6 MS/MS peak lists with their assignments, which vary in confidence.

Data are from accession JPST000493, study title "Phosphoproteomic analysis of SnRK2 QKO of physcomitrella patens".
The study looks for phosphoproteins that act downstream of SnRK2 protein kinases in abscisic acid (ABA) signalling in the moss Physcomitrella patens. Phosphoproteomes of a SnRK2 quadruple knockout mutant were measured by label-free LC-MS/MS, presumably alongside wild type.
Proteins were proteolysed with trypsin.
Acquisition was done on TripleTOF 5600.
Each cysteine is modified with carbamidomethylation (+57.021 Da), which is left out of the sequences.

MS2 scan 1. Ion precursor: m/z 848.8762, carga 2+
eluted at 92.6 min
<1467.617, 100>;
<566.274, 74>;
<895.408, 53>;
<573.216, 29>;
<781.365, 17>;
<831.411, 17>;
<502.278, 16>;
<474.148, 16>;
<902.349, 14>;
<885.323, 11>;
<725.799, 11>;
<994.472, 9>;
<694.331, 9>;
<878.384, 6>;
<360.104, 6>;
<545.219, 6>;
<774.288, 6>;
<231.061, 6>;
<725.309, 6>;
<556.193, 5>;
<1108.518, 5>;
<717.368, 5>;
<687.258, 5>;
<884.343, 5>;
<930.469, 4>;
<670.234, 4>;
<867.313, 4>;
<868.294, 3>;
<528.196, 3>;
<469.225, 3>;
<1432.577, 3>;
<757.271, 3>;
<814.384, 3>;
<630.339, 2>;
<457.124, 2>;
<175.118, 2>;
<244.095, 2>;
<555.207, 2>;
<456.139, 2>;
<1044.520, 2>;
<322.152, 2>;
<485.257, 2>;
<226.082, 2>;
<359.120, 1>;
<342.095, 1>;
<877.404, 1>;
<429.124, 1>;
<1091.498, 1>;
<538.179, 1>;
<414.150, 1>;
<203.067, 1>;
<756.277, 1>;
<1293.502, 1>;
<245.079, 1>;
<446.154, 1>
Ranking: {"TKDDENVNSQPFM(ox)R": "90%"}
Theoretical neutral mass: 1695.7522 Da
Precursor mass error: -8.5 ppm
Measured neutral mass: 1695.738 Da
Assigned peaks:
<1467.617, 100> y12;
<566.274, 74> y4;
<895.408, 53> y7;
<573.216, 29> unknown;
<781.365, 17> y6;
<831.411, 17> y7-CH4SO;
<502.278, 16> y4-CH4SO;
<474.148, 16> internal DDEN;
<902.349, 14> unknown;
<885.323, 11> unknown;
<725.799, 11> y12-NH3 2+;
<994.472, 9> y8;
<694.331, 9> y5;
<878.384, 6> y7-NH3;
<360.104, 6> internal DDE;
<545.219, 6> unknown;
<774.288, 6> unknown;
<231.061, 6> internal DD;
<725.309, 6> y12-H2O 2+;
<556.193, 5> unknown;
<1108.518, 5> y9;
<717.368, 5> y6-CH4SO;
<687.258, 5> unknown;
<884.343, 5> unknown;
<930.469, 4> unknown;
<670.234, 4> unknown;
<867.313, 4> unknown;
<868.294, 3> unknown;
<528.196, 3> unknown;
<469.225, 3> y3;
<1432.577, 3> unknown;
<757.271, 3> unknown;
<814.384, 3> unknown;
<630.339, 2> unknown;
<457.124, 2> unknown;
<175.118, 2> y1;
<244.095, 2> unknown;
<555.207, 2> unknown;
<456.139, 2> unknown;
<1044.520, 2> y9-CH4SO;
<322.152, 2> y2;
<485.257, 2> unknown;
<226.082, 2> unknown;
<359.120, 1> internal DEN;
<342.095, 1> internal DDE-H2O;
<877.404, 1> y7-H2O;
<429.124, 1> unknown;
<1091.498, 1> y9-NH3;
<538.179, 1> unknown;
<414.150, 1> unknown;
<203.067, 1> internal DD-CO;
<756.277, 1> unknown;
<1293.502, 1> unknown;
<245.079, 1> unknown;
<446.154, 1> unknown

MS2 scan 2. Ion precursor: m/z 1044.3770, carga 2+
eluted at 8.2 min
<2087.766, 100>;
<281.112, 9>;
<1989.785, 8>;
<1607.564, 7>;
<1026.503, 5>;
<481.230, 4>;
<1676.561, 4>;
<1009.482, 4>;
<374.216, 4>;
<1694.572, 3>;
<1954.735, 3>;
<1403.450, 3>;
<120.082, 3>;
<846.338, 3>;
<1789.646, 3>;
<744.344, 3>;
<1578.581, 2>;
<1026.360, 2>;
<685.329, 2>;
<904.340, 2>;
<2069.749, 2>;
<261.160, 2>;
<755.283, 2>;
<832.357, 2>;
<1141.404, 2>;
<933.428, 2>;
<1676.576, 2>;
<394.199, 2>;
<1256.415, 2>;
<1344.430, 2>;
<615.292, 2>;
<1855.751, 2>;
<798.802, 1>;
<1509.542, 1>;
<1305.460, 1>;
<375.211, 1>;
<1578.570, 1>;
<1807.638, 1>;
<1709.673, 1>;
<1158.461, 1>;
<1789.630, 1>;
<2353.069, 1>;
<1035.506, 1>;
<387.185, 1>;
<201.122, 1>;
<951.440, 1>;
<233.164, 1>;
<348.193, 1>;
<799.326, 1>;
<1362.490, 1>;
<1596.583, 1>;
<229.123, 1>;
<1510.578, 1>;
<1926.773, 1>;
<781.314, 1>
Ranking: {"EEKEES(ph)DDDDMGFSLFD": "80%"}
Measured neutral mass: 2086.739 Da
Assigned peaks:
<2087.766, 100> unknown;
<281.112, 9> y2;
<1989.785, 8> unknown;
<1607.564, 7> unknown;
<1026.503, 5> unknown;
<481.230, 4> y4;
<1676.561, 4> b14-H2O;
<1009.482, 4> unknown;
<374.216, 4> unknown;
<1694.572, 3> b14;
<1954.735, 3> unknown;
<1403.450, 3> unknown;
<120.082, 3> imm F;
<846.338, 3> unknown;
<1789.646, 3> unknown;
<744.344, 3> unknown;
<1578.581, 2> unknown;
<1026.360, 2> unknown;
<685.329, 2> y6;
<904.340, 2> unknown;
<2069.749, 2> unknown;
<261.160, 2> unknown;
<755.283, 2> b13-H3PO4 2+;
<832.357, 2> unknown;
<1141.404, 2> unknown;
<933.428, 2> unknown;
<1676.576, 2> unknown;
<394.199, 2> y3;
<1256.415, 2> unknown;
<1344.430, 2> unknown;
<615.292, 2> unknown;
<1855.751, 2> unknown;
<798.802, 1> unknown;
<1509.542, 1> b13-H3PO4;
<1305.460, 1> b11-H3PO4;
<375.211, 1> unknown;
<1578.570, 1> unknown;
<1807.638, 1> b15;
<1709.673, 1> b15-H3PO4;
<1158.461, 1> unknown;
<1789.630, 1> b15-H2O;
<2353.069, 1> unknown;
<1035.506, 1> unknown;
<387.185, 1> b3;
<201.122, 1> unknown;
<951.440, 1> unknown;
<233.164, 1> unknown;
<348.193, 1> unknown;
<799.326, 1> unknown;
<1362.490, 1> b12-H3PO4;
<1596.583, 1> b14-H3PO4;
<229.123, 1> unknown;
<1510.578, 1> unknown;
<1926.773, 1> unknown;
<781.314, 1> unknown

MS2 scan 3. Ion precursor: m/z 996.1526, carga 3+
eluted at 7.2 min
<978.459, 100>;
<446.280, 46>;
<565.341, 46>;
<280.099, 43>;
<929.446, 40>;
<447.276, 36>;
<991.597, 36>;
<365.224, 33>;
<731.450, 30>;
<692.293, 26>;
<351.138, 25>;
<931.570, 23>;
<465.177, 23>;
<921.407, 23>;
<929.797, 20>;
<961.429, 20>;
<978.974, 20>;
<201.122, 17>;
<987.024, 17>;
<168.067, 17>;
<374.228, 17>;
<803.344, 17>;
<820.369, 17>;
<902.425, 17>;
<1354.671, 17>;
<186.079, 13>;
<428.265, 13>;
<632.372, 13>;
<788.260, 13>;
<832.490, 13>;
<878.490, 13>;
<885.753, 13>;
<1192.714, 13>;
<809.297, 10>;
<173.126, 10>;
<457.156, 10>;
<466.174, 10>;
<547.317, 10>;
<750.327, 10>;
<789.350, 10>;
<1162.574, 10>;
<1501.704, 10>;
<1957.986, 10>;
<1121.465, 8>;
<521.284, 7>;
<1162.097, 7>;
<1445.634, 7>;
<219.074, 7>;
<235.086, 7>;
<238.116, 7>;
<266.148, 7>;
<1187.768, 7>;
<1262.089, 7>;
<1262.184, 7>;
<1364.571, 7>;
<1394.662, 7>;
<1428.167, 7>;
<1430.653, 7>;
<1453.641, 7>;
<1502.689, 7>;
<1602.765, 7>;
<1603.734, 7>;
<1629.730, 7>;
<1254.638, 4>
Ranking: {"TVPPAVPGIVFLSGGQSEEEATQNLNAM(ox)N": "90%"}
Theoretical neutral mass: 2985.4390 Da
Precursor mass error: -1.0 ppm
Measured neutral mass: 2985.436 Da
Assigned peaks:
<978.459, 100> unknown;
<446.280, 46> unknown;
<565.341, 46> b6;
<280.099, 43> y2;
<929.446, 40> unknown;
<447.276, 36> unknown;
<991.597, 36> unknown;
<365.224, 33> internal VPPA;
<731.450, 30> unknown;
<692.293, 26> y6;
<351.138, 25> y3;
<931.570, 23> b10;
<465.177, 23> y4;
<921.407, 23> y8;
<929.797, 20> unknown;
<961.429, 20> unknown;
<978.974, 20> unknown;
<201.122, 17> b2;
<987.024, 17> unknown;
<168.067, 17> unknown;
<374.228, 17> unknown;
<803.344, 17> y7-NH3;
<820.369, 17> y7;
<902.425, 17> unknown;
<1354.671, 17> unknown;
<186.079, 13> unknown;
<428.265, 13> unknown;
<632.372, 13> unknown;
<788.260, 13> unknown;
<832.490, 13> b9;
<878.490, 13> unknown;
<885.753, 13> unknown;
<1192.714, 13> unknown;
<809.297, 10> unknown;
<173.126, 10> a2;
<457.156, 10> unknown;
<466.174, 10> unknown;
<547.317, 10> b6-H2O;
<750.327, 10> unknown;
<789.350, 10> unknown;
<1162.574, 10> unknown;
<1501.704, 10> unknown;
<1957.986, 10> unknown;
<1121.465, 8> unknown;
<521.284, 7> unknown;
<1162.097, 7> unknown;
<1445.634, 7> unknown;
<219.074, 7> unknown;
<235.086, 7> unknown;
<238.116, 7> unknown;
<266.148, 7> unknown;
<1187.768, 7> unknown;
<1262.089, 7> unknown;
<1262.184, 7> unknown;
<1364.571, 7> unknown;
<1394.662, 7> unknown;
<1428.167, 7> unknown;
<1430.653, 7> unknown;
<1453.641, 7> unknown;
<1502.689, 7> unknown;
<1602.765, 7> unknown;
<1603.734, 7> unknown;
<1629.730, 7> unknown;
<1254.638, 4> unknown

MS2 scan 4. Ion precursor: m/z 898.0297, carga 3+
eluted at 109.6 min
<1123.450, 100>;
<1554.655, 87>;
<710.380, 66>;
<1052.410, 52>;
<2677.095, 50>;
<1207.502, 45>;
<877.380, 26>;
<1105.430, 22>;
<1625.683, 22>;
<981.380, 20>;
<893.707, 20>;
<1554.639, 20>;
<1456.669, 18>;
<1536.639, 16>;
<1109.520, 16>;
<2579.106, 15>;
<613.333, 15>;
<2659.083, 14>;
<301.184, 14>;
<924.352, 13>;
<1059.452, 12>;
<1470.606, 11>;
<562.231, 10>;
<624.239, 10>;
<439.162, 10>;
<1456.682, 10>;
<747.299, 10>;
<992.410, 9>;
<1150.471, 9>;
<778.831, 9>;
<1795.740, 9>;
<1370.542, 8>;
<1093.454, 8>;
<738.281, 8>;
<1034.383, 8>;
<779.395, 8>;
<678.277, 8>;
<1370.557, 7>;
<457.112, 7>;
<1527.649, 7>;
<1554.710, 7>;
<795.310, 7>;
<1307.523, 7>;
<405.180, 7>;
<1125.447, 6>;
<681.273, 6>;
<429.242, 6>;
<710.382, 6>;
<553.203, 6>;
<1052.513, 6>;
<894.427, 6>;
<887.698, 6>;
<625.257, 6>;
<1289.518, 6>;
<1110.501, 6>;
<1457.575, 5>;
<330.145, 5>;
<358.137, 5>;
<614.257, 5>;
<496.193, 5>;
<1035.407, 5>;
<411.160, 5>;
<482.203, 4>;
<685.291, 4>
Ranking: {"MYQGGAGGAAGGAPSY(ph)GGDDDAAPSGAGPK isolated at M+2": "15%", "MYQGGAGGAAGGAPS(ph)YGGDDDAAPSGAGPK isolated at M+2": "15%"}
Measured neutral mass: 2691.067 Da (M+2 peak)
Assigned peaks, taking the likeliest candidate:
<1123.450, 100> unknown;
<1554.655, 87> unknown;
<710.380, 66> unknown;
<1052.410, 52> unknown;
<2677.095, 50> unknown;
<1207.502, 45> unknown;
<877.380, 26> unknown;
<1105.430, 22> unknown;
<1625.683, 22> unknown;
<981.380, 20> unknown;
<893.707, 20> unknown;
<1554.639, 20> unknown;
<1456.669, 18> unknown;
<1536.639, 16> unknown;
<1109.520, 16> unknown;
<2579.106, 15> unknown;
<613.333, 15> y7;
<2659.083, 14> unknown;
<301.184, 14> y3;
<924.352, 13> unknown;
<1059.452, 12> unknown;
<1470.606, 11> unknown;
<562.231, 10> unknown;
<624.239, 10> unknown;
<439.162, 10> unknown;
<1456.682, 10> unknown;
<747.299, 10> unknown;
<992.410, 9> unknown;
<1150.471, 9> unknown;
<778.831, 9> unknown;
<1795.740, 9> unknown;
<1370.542, 8> unknown;
<1093.454, 8> unknown;
<738.281, 8> unknown;
<1034.383, 8> unknown;
<779.395, 8> unknown;
<678.277, 8> unknown;
<1370.557, 7> unknown;
<457.112, 7> unknown;
<1527.649, 7> unknown;
<1554.710, 7> unknown;
<795.310, 7> unknown;
<1307.523, 7> unknown;
<405.180, 7> unknown;
<1125.447, 6> y27-H2O 2+;
<681.273, 6> unknown;
<429.242, 6> y5;
<710.382, 6> unknown;
<553.203, 6> unknown;
<1052.513, 6> unknown;
<894.427, 6> unknown;
<887.698, 6> unknown;
<625.257, 6> unknown;
<1289.518, 6> unknown;
<1110.501, 6> unknown;
<1457.575, 5> y15;
<330.145, 5> unknown;
<358.137, 5> unknown;
<614.257, 5> unknown;
<496.193, 5> unknown;
<1035.407, 5> unknown;
<411.160, 5> unknown;
<482.203, 4> unknown;
<685.291, 4> unknown

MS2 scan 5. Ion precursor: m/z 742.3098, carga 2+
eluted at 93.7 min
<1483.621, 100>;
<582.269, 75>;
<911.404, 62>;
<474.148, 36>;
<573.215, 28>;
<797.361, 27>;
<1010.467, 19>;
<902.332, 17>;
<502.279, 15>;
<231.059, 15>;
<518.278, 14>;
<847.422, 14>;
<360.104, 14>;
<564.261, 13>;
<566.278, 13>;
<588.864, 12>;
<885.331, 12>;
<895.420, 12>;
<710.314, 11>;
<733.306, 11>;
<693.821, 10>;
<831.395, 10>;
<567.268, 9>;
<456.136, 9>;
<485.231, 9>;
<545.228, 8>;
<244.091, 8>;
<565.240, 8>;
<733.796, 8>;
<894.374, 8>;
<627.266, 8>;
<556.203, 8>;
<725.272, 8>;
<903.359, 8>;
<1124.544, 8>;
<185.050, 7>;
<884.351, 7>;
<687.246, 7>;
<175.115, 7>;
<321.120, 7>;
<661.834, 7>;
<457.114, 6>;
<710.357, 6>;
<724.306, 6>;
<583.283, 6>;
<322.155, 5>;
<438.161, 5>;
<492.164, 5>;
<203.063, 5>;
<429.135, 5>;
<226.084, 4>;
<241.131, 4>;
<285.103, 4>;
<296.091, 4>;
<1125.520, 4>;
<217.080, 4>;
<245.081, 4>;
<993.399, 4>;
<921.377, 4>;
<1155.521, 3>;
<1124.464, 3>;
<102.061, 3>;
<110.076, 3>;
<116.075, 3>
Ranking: {"DDENVNSQP(ox)FM(ox)R": "75%"}
Measured neutral mass: 1482.605 Da
Assigned peaks:
<1483.621, 100> precursor;
<582.269, 75> y4;
<911.404, 62> y7;
<474.148, 36> b4;
<573.215, 28> b5;
<797.361, 27> y6;
<1010.467, 19> y8;
<902.332, 17> unknown;
<502.279, 15> unknown;
<231.059, 15> b2;
<518.278, 14> unknown;
<847.422, 14> unknown;
<360.104, 14> b3;
<564.261, 13> y4-H2O;
<566.278, 13> unknown;
<588.864, 12> unknown;
<885.331, 12> b8-NH3;
<895.420, 12> unknown;
<710.314, 11> precursor-CH4SO 2+;
<733.306, 11> precursor-H2O 2+;
<693.821, 10> unknown;
<831.395, 10> unknown;
<567.268, 9> unknown;
<456.136, 9> b4-H2O;
<485.231, 9> unknown;
<545.228, 8> unknown;
<244.091, 8> internal EN;
<565.240, 8> y4-NH3;
<733.796, 8> precursor-NH3 2+;
<894.374, 8> y7-NH3;
<627.266, 8> unknown;
<556.203, 8> unknown;
<725.272, 8> unknown;
<903.359, 8> unknown;
<1124.544, 8> unknown;
<185.050, 7> unknown;
<884.351, 7> b8-H2O;
<687.246, 7> unknown;
<175.115, 7> unknown;
<321.120, 7> unknown;
<661.834, 7> unknown;
<457.114, 6> b4-NH3;
<710.357, 6> unknown;
<724.306, 6> unknown;
<583.283, 6> unknown;
<322.155, 5> y2;
<438.161, 5> unknown;
<492.164, 5> unknown;
<203.063, 5> a2;
<429.135, 5> unknown;
<226.084, 4> internal EN-H2O;
<241.131, 4> unknown;
<285.103, 4> unknown;
<296.091, 4> unknown;
<1125.520, 4> unknown;
<217.080, 4> unknown;
<245.081, 4> unknown;
<993.399, 4> unknown;
<921.377, 4> unknown;
<1155.521, 3> unknown;
<1124.464, 3> unknown;
<102.061, 3> unknown;
<110.076, 3> unknown;
<116.075, 3> unknown

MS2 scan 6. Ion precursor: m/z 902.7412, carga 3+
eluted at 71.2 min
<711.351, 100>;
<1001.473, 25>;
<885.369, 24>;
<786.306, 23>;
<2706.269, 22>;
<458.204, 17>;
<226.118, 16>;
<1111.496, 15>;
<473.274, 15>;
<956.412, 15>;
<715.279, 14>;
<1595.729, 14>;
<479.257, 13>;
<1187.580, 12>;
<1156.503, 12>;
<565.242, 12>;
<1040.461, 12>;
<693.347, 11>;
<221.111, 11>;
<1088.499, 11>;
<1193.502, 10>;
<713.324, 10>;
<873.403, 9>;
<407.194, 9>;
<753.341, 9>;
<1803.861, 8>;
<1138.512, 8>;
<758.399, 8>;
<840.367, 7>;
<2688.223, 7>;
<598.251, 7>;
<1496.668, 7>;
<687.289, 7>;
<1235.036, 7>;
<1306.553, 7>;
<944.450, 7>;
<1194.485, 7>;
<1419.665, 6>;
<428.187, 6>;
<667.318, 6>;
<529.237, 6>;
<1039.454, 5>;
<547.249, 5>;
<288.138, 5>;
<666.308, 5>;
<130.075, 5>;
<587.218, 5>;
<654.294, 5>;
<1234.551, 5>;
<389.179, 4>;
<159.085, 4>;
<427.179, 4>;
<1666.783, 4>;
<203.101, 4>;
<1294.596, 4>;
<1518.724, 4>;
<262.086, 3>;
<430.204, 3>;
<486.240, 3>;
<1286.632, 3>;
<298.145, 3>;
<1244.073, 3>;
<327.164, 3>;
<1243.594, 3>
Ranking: {"MTPQPGVPAEECGAAVAAESSTGTWTT": "90%"}
Theoretical neutral mass: 2705.1949 Da
Precursor mass error: +2.5 ppm
Measured neutral mass: 2705.202 Da
Assigned peaks:
<711.351, 100> b7;
<1001.473, 25> unknown;
<885.369, 24> unknown;
<786.306, 23> unknown;
<2706.269, 22> unknown;
<458.204, 17> b4;
<226.118, 16> unknown;
<1111.496, 15> y11;
<473.274, 15> unknown;
<956.412, 15> unknown;
<715.279, 14> unknown;
<1595.729, 14> b16;
<479.257, 13> unknown;
<1187.580, 12> unknown;
<1156.503, 12> unknown;
<565.242, 12> unknown;
<1040.461, 12> y10;
<693.347, 11> b7-H2O;
<221.111, 11> y2;
<1088.499, 11> unknown;
<1193.502, 10> unknown;
<713.324, 10> unknown;
<873.403, 9> unknown;
<407.194, 9> y3;
<753.341, 9> y7;
<1803.861, 8> unknown;
<1138.512, 8> unknown;
<758.399, 8> unknown;
<840.367, 7> y8;
<2688.223, 7> unknown;
<598.251, 7> unknown;
<1496.668, 7> b15;
<687.289, 7> unknown;
<1235.036, 7> unknown;
<1306.553, 7> unknown;
<944.450, 7> unknown;
<1194.485, 7> unknown;
<1419.665, 6> unknown;
<428.187, 6> unknown;
<667.318, 6> unknown;
<529.237, 6> unknown;
<1039.454, 5> unknown;
<547.249, 5> y5-H2O;
<288.138, 5> unknown;
<666.308, 5> y6;
<130.075, 5> unknown;
<587.218, 5> internal PAEEC;
<654.294, 5> unknown;
<1234.551, 5> unknown;
<389.179, 4> y3-H2O;
<159.085, 4> unknown;
<427.179, 4> unknown;
<1666.783, 4> b17;
<203.101, 4> y2-H2O;
<1294.596, 4> unknown;
<1518.724, 4> unknown;
<262.086, 3> unknown;
<430.204, 3> unknown;
<486.240, 3> unknown;
<1286.632, 3> unknown;
<298.145, 3> unknown;
<1244.073, 3> unknown;
<327.164, 3> internal TPQ;
<1243.594, 3> unknown